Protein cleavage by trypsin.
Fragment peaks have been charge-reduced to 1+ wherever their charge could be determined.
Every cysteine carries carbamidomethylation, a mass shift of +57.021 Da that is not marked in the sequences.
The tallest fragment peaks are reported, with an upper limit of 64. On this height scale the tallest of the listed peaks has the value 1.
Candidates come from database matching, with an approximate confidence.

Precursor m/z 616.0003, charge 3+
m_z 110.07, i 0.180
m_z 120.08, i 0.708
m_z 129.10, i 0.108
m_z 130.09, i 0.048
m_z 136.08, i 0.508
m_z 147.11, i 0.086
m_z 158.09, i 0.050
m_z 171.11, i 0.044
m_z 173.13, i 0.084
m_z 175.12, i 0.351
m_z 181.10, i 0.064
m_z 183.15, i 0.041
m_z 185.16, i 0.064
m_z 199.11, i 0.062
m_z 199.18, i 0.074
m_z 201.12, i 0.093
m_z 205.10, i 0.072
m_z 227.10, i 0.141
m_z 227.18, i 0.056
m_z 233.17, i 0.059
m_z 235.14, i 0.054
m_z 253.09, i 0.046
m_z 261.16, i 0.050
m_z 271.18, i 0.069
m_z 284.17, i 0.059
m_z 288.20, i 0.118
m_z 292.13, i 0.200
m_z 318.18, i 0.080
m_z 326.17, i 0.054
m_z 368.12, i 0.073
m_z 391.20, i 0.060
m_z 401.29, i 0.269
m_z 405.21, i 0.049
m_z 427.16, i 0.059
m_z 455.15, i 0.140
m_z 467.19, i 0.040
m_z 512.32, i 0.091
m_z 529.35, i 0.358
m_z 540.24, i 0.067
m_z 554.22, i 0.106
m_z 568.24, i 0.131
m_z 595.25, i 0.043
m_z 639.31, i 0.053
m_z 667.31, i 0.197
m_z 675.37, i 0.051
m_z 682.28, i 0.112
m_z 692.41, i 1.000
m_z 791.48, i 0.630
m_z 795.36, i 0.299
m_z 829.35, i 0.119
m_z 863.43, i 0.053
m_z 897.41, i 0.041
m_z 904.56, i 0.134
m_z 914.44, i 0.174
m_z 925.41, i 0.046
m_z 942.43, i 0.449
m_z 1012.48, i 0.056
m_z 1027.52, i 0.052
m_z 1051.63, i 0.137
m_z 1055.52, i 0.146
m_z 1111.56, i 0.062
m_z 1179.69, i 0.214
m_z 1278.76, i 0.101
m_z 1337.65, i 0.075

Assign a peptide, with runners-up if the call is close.
1) LSDDHVQFLVYQILR | 99%

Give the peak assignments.
imm H (110.07); imm F (120.08); imm Y (136.08); y1-NH3 (158.09); a2 (173.13); y1 (175.12); internal-IL-CO (199.18); b2 (201.12); internal-IL (227.18); internal-FL-CO (233.17); internal-DH (253.09); internal-FL (261.16); y2-NH3 (271.18); y2 (288.20); internal-YQ (292.13); internal-DDH (368.12); internal-VYQ (391.20); y3 (401.29); internal-YQI (405.21); internal-SDDH (455.15); internal-DDHV (467.19); y4-NH3 (512.32); y4 (529.35); a5 (540.24); b5 (568.24); a6 (639.31); b6 (667.31); y5 (692.41); y6 (791.48); b7 (795.36); y7 (904.56); a8 (914.44); b8-NH3 (925.41); b8 (942.43); a9 (1027.52); y8 (1051.63); b9 (1055.52); y9 (1179.69); y10 (1278.76)

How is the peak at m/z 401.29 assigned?
m/z 401.29: y3, the last 3 residues (ILR), charge 1+.

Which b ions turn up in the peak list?
b2, b5, b6, b7, b8 and b9.

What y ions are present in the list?
y1, y2, y3, y4, y5, y6, y7, y8, y9 and y10.

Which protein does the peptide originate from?
mitogen-activated protein kinase (LOC118270255, A0A9R0D697, Spodoptera frugiperda), residues 118 to 132 (not unique: other genes encoding it, 2).